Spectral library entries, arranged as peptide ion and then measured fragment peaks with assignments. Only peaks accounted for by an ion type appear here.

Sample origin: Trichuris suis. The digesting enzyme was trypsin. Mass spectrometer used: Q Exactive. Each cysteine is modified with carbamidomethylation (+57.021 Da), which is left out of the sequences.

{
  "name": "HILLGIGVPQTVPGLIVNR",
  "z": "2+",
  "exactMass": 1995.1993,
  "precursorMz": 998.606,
  "masses": [155.081,175.120,223.156,251.150,289.163,327.165,327.203,346.224,364.234,388.231,397.281,440.288,449.322,477.318,480.317,506.346,534.340,619.431,647.424,676.451,704.445,751.450,768.472,775.518,785.501,803.513,867.542,968.593,990.101,1096.655,1176.684,1193.700,1228.733,1292.768,1349.792,1462.879,1519.897,1632.978,1746.071],
  "heights": [2,4,45,38,3,2,3,33,19,3,2,3,3,11,2,4,17,8,12,3,16,6,25,10,2,21,4,3,2,2,5,100,2,8,37,8,29,17,24],
  "ion": ["internal PG","y1","a2","b2","y2","internal PQT","internal IVN","b3-18","b3","y3","internal ILLG","internal LIVN","a4","b4","internal PGLIV","a5","b5","a6","b6","a7","b7","y7-17","y7","a8","b8-18","b8","y8","y9","prec-17^2+","y10","y11-17","y11","b12","y12","y13","y14","y15","y16","y17"]
}
P(correct): 99%

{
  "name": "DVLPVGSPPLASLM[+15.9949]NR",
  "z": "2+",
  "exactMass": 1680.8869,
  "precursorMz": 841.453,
  "masses": [175.119,187.107,215.103,254.150,328.187,341.183,425.241,459.247,475.774,507.774,636.311,645.860,668.857,669.353,677.859,707.351,853.493,917.492,950.543,1014.541,1094.599,1101.569,1158.596,1257.658,1290.716,1354.711],
  "heights": [15,42,59,27,12,39,11,10,19,94,11,7,7,9,19,15,18,33,88,100,46,15,53,10,44,26],
  "ion": ["y1","a2","b2","internal PVG","b3","internal PVGS","b4","y8^2+","y9-64^2+","y9^2+","y5","y13-64^2+","y13-18^2+","y13-17^2+","y13^2+","y6","y8-64","y8","y9-64","y9","y11-64","y10","y11","y12","y13-64","y13"]
}
P(correct): 99%

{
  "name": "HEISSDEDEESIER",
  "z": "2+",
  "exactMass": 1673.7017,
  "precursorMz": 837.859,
  "masses": [175.119,183.113,201.124,239.114,249.098,267.109,304.161,362.182,380.193,449.215,467.225,504.279,633.326,669.284,762.364,798.323,828.856,877.395,913.362,988.414,1006.430,1121.451,1208.489,1277.509,1295.522,1390.609,1391.589,1408.607,1519.633,1537.651],
  "heights": [36,3,5,40,31,100,3,46,23,5,5,14,9,5,24,4,19,9,6,4,23,12,21,4,65,6,4,80,9,28],
  "ion": ["y1","internal IS-18","internal IS","a2","b2-18","b2","y2","b3-18","b3","b4-18","b4","y4","y5","b6","y6","b7","prec-18^2+","y7","b8","y8-18","y8","y9","y10","y11-18","y11","y12-18","y12-17","y12","y13-18","y13"]
}
P(correct): 99%

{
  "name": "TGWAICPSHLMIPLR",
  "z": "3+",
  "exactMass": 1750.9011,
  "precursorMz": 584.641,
  "masses": [131.082,133.043,157.134,159.077,159.092,175.119,185.128,216.115,225.099,230.129,244.108,251.151,258.124,274.123,315.144,345.158,368.229,385.256,416.194,435.237,440.267,483.781,498.340,532.308,603.318,603.815,612.323,629.380,679.358,704.380,742.465,879.521,966.558,1063.608,1223.640],
  "heights": [7,21,9,10,100,14,5,6,3,5,12,3,8,6,6,18,5,23,9,3,10,3,13,17,4,13,21,28,3,8,29,11,10,49,10],
  "ion": ["a2","C(cam) immonium","internal AI-28","b2","W immonium","y1","internal AI","internal GW-28","internal SH","internal WA-28","internal GW","internal HL","internal WA","internal IC","internal GWA","b3","y3-17","y3","b4","internal PSHL","y7^2+","y8^2+","y4","y9^2+","y10-18^2+","y10-17^2+","y10^2+","y5","internal PSHLMI","y12^2+","y6","y7","y8","y9","y10"]
}
P(correct): 99%

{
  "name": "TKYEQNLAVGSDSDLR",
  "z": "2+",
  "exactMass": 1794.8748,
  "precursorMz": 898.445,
  "masses": [136.076,175.119,212.139,230.150,288.203,293.113,375.205,393.214,490.263,504.248,522.260,605.294,650.323,692.321,732.323,747.332,749.343,847.921,848.413,860.423,877.446,889.937,919.448,1032.534,1047.553,1129.557,1146.576,1257.614,1274.637,1385.683,1403.681,1508.689,1566.742],
  "heights": [16,27,8,30,100,8,11,21,27,6,9,5,6,9,6,6,79,7,55,6,8,9,77,32,10,5,39,15,26,5,32,6,44],
  "ion": ["Y immonium","y1","b2-18","b2","y2","internal YE","b3-18","b3","y4","b4-18","b4","y5","b5","y6","y7-17","b6-17","y7","y15^2+","y8","b7-17","b7","prec-17^2+","y9","y10","b9","y11-17","y11","y12-17","y12","y13-18","y13","b14","y14"]
}
P(correct): 99%